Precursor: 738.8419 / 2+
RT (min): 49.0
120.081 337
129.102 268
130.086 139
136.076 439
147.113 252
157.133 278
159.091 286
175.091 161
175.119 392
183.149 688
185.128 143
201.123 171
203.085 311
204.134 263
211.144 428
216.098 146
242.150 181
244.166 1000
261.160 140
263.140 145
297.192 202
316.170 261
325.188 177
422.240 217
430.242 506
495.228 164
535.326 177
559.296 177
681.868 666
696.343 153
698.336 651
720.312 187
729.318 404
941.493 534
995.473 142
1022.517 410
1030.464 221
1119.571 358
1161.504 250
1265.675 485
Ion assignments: Imm-F at 120.081; b(2) at 203.085; y(1)-H2O at 129.102; y(2) at 204.134; b(3) at 316.170; y(1) at 147.113; y(10) at 1161.504; y(9) at 1030.464; a(2) at 175.091; y(1)-NH3 at 130.086
Candidates:
* MAIMVQSPMFDGK plus a sodium ion in place of a proton (+21.982 Da), site not determined (low)
Measured neutral mass: 1475.669 Da

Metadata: The sample was taken from Homo sapiens. Enzyme: trypsin. Which instrument and fragmentation? Q Exactive HF and HCD.